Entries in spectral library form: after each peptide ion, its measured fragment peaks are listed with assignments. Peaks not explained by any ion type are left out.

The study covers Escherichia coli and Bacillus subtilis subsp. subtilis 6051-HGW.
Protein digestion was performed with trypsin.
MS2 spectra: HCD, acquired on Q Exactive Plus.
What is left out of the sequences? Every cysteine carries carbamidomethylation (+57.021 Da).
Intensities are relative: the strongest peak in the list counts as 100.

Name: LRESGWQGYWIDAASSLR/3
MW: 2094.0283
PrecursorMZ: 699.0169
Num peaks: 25
159.091 63 imm. W
175.118 12 y1
350.148 4 int. YW
365.185 6 b6 2+
375.235 6 y3
457.726 7 b8 2+
462.266 19 y4
533.303 25 y5
543.289 5 b5
604.339 41 y6
632.294 14 b10 2+
688.842 6 b11 2+
701.359 9 y7-H2O
719.366 100 y7
729.362 12 b6
832.449 58 y8
857.422 15 b7
914.444 39 b8
1018.527 42 y9
1049.510 15 a9
1077.508 44 b9
1181.586 5 y10
1235.592 7 a10
1238.613 12 y11
1263.583 20 b10
Posterior probability: 0.99